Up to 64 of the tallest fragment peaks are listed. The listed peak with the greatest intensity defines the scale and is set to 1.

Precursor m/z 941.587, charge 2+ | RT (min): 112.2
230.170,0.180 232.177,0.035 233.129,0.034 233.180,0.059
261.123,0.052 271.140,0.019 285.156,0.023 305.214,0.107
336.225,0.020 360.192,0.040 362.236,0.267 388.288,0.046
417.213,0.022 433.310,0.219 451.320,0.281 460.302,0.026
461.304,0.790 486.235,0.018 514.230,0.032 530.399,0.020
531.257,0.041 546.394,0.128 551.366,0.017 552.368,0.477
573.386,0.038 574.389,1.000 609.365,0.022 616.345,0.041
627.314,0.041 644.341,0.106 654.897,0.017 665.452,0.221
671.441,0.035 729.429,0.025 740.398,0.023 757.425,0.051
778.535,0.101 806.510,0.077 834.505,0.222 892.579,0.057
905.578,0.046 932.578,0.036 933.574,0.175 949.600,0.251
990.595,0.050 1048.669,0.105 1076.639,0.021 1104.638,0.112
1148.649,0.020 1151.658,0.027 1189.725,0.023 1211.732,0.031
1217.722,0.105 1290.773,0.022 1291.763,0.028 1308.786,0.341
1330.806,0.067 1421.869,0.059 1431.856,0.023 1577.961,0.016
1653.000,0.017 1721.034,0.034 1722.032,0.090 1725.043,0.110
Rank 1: [TMTpro]-GVLPYVGNLITK[TMTpro]
Estimated probability: 99%
PTMs: a TMTpro tag on the N-terminus and a TMTpro tag on K12 | Molecular formula: C76[13C]14H150N16[15N]4O22 | Theoretical neutral mass: 1881.1585 Da | Cleavages seen: 11 of 11 | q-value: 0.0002 | Measured neutral mass: 1881.159 Da
Explained peaks: 574.389 (b3), 461.304 (b2), 552.368 (y2), 1308.786 (y9), 451.320 (y1), 362.236 (b1), 949.600 (y6), 834.505 (b5), 665.452 (y3), 433.310 (a2), 933.574 (b6), 546.394 (a3), 1104.638 (b8), 305.214 (intact tag), 644.341 (internal PYVGNL), 1048.669 (y7), 1217.722 (b9), 778.535 (y4), 806.510 (a5), 1330.806 (b10), 1421.869 (y10), 892.579 (y5), 261.123 (internal PY), 990.595 (b7), 905.578 (a6), 531.257 (internal PYVGN), 360.192 (internal PYV), 932.578 (p-H2O^2), 671.441 (b4), 233.129 (internal PY-CO), 1211.732 (y8), 1291.763 (y9-NH3), 285.156 (internal GNL), 1189.725 (a9), 1431.856 (b11), 417.213 (internal PYVG), 1290.773 (y9-H2O), 1076.639 (a8), 271.140 (internal VGN), 654.897 (y9^2)

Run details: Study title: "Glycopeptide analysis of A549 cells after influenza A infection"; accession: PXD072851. Recorded for this sample: organism: Homo sapiens; influenza A virus; strain: A549; material: cells; fraction: F14. The proteins underwent trypsin digestion. Dissociation method: HCD.